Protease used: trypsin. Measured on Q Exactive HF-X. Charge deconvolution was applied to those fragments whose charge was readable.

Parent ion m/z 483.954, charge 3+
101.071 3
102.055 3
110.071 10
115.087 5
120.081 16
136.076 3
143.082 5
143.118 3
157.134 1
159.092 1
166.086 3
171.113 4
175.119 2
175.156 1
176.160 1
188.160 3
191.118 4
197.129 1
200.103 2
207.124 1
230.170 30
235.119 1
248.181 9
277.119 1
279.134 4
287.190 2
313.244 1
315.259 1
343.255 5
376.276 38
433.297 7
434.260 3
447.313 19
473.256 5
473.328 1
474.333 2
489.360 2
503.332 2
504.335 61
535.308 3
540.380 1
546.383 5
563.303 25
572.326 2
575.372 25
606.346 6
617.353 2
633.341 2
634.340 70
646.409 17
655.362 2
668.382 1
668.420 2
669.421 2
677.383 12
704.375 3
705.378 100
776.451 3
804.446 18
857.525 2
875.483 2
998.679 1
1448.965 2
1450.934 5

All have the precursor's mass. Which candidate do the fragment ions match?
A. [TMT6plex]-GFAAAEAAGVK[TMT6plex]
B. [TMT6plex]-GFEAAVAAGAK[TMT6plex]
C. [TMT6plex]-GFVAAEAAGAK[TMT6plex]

Best fit: B
How many b and y ions match? 3 for A, 12 for B and 9 for C.

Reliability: firm, 99%
Matched peaks:
  102.06 imm. E
  115.09 int. AA-CO
  120.08 imm. F
  143.08 int. AA
  143.12 int. AV-CO
  171.11 int. AV
  200.10 int. AAG
  230.17 cleaved tag
  277.12 int. FE
  287.19 b1
  376.28 y1
  434.26 b2
  447.31 y2
  504.34 y3
  535.31 a3
  563.30 b3
  575.37 y4
  606.35 a4
  634.34 b4
  646.41 y5
  677.38 a5
  705.38 b5
  776.45 a6
  804.45 b6
  875.48 b7